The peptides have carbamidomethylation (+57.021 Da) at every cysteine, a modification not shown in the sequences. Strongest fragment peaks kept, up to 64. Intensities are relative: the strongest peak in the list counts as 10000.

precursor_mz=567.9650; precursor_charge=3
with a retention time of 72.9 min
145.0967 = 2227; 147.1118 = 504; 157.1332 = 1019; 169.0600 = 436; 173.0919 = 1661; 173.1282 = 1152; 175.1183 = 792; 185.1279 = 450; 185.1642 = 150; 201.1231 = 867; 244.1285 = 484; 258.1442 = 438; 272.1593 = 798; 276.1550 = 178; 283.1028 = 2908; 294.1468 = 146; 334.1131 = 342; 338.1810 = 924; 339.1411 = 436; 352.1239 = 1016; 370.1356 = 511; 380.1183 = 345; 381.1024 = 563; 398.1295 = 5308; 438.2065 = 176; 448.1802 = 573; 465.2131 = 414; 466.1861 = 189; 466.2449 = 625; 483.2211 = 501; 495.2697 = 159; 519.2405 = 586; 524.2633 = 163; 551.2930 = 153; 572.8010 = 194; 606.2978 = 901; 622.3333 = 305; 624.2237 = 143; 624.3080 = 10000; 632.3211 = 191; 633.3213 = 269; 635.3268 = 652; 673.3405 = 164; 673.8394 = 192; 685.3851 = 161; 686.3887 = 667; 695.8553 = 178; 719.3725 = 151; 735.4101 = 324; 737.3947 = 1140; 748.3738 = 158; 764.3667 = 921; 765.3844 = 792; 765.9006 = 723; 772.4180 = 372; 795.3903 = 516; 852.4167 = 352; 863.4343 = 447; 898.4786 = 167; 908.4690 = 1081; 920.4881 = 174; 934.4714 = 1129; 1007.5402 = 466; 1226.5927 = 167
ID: TAAISNHVLYINEEK [confident, 99%]
Theoretical neutral mass: 1700.8733 Da
Precursor error: -0.1 ppm
Matched intensity: 18%
Backbone bonds with an ion: 11 of 14
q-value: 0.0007
Order not shown by the fragments: T1-A2, S5-N6, N12-E13
Assigned peaks: 145.0967 [a2] | 147.1118 [y1] | 173.0919 [b2] | 244.1285 [b3] | 258.1442 [y2-H2O] | 276.1550 [y2] | 495.2697 [y8-H2O++] | 519.2405 [y4] | 572.8010 [y9++] | 632.3211 [y5] | 673.3405 [y11++] | 673.8394 [y11++ M+1] | 795.3903 [y6] | 908.4690 [y7] | 1007.5402 [y8]

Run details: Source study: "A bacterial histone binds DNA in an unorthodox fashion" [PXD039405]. Sample conditions: organism: Bdellovibrio bacteriovorus; material: cells; extract: whole cell extract; method: Q Exactive, HCD, 120 min gradient. Cleavage enzyme: trypsin. Fragmentation | HCD.